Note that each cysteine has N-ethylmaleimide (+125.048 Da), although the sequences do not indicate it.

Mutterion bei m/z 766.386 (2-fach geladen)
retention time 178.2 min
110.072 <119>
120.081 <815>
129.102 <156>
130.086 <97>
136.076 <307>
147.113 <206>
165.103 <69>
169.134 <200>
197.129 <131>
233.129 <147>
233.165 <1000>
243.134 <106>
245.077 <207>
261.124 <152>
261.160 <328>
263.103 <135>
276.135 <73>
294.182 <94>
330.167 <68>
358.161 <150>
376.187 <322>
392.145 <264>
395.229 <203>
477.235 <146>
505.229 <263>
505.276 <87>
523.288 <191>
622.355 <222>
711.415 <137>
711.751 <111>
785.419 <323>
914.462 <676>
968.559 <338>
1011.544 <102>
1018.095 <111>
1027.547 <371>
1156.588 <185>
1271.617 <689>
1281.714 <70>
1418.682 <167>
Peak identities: 147.113 y1 +K | 294.182 y2 +F | 395.229 y3 +T | 523.288 y4 +Q | 622.355 y5 +V | 785.419 y6 +Y | 914.462 y7 +E | 1027.547 y8 +I | 1156.588 y9 +E | 1271.617 y10 +D | 1418.682 y11 +F | 261.160 b2 +IF | 376.187 b3 +D | 505.229 b4 +E | 129.102 y1-H2O | 130.086 y1-NH3 | 505.276 y4-H2O | 233.165 a2 | 477.235 a4 | 243.134 internal-EI | 245.077 internal-DE | 263.103 internal-FD | 358.161 internal-DEI | 392.145 internal-FDE | 120.081 Imm-F | 136.076 Imm-Y
Proposed peptide: IFDEIEYVQTFK, near certain
Modified residues: none
Theoretical neutral mass: 1530.7606 Da
Explained intensity: 81%
Bond coverage: 11 of 11
From protein: Serine/threonine-protein phosphatase 4 regulatory subunit 3 (flfl, Q9VFS5)
Residues: 613-624
Observed mass: 1530.757 Da
Order taken from the database: none

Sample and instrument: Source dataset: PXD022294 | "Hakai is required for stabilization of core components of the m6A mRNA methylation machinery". In terms of species, the sample is from Drosophila melanogaster. Sample details: strain: S2R+; material: cells; genotype: control knockdown (lacZ dsRNA). The protease here was trypsin. Spectra from Q Exactive Plus, fragmentation method HCD.